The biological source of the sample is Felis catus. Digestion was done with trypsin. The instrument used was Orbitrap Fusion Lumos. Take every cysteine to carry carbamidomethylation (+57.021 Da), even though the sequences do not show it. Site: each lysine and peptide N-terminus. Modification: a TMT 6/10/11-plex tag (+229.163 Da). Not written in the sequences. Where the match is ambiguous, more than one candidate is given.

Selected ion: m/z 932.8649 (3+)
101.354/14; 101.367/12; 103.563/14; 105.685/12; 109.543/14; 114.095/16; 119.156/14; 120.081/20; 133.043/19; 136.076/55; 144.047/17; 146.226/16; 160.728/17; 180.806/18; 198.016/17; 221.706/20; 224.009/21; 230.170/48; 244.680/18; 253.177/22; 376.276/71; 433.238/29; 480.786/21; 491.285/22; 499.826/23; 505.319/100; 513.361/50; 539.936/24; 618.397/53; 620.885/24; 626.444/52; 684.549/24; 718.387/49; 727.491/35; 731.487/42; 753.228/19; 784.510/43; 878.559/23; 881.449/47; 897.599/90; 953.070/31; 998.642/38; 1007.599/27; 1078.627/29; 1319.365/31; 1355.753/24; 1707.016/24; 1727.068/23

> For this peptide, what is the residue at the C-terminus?
Lysine [K].

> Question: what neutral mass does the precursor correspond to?
Neutral mass: 2795.573 Da; formula: (m/z − 1.00728) × 3.

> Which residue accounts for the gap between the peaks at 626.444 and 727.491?
Between the peaks lies a gap of 101.047, matching threonine (T), for which the residue mass is 101.048.

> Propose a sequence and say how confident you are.
VALITGITGQDGSYLAEFLLEK (confidence 99%)

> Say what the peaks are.
505.319 [y2] | 897.599 [b7] | 376.276 [y1] | 136.076 [immonium Y] | 618.397 [y3] | 626.444 [b4] | 513.361 [b3] | 230.170 [tag ion] | 784.510 [b6] | 731.487 [y4] | 998.642 [b8] | 727.491 [b5] | 1078.627 [y7] | 1007.599 [y6] | 1355.753 [b12] | 878.559 [y5] | 120.081 [immonium F]

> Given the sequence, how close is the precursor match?
Calculated m/z: 932.8648; error: +0.1 ppm.

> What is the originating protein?
GDP-mannose 4,6-dehydratase (GMDS, A0ABI7ZTM2), residues 25 to 46.

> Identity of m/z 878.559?
The peak at m/z 878.559 comes from y5, that is, the last 5 residues (FLLEK), charge 1+.

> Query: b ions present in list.
b3, b4, b5, b6, b7, b8 and b12.